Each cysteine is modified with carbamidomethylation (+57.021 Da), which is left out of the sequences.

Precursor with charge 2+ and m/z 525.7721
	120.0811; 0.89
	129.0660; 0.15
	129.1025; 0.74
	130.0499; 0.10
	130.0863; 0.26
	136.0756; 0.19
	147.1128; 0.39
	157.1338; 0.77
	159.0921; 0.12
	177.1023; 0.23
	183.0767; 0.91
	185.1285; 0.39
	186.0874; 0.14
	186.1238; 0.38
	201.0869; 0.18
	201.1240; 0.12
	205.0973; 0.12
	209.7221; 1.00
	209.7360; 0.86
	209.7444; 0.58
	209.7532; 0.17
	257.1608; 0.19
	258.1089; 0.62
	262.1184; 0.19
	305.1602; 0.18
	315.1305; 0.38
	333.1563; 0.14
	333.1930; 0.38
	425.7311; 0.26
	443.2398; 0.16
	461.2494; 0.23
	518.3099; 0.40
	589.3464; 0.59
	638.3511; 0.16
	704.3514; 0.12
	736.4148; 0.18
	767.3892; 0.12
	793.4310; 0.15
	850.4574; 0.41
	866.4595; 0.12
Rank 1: [Acetyl]-SAGGFAGKWK - 99%
Mods: acetylation on the N-terminus
Mass error: +0.2 ppm
Intensity explained: 65%
Bonds covered: 8 of 9
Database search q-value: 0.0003
Order not fixed by the main ion series: G7-K8
Ions assigned:
y1+: 147.11
y2+: 333.19
y4+: 518.31
y5+: 589.35
y6+: 736.41
y7+: 793.43
y8+: 850.46
y8++: 425.73
y9++: 461.25
b1+: 130.05
b2+: 201.09
b3+: 258.11
b4+: 315.13
y1-H2O+: 129.10
y1-NH3+: 130.09
b2-H2O+: 183.08
internal AG: 129.07
internal GF-CO: 177.10
internal AGG: 186.09
internal GK: 186.12
internal GF: 205.10
internal AGK: 257.16
internal GGF: 262.12
internal AGGF: 333.16
internal AGKW: 443.24
F immonium: 120.08
W immonium: 159.09

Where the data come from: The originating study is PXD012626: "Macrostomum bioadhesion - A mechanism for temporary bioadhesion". The biological source of the sample is Macrostomum lignano. Sample conditions: strain: DV1. Proteins were proteolysed with trypsin. Instrument: Q Exactive; fragmentation: HCD.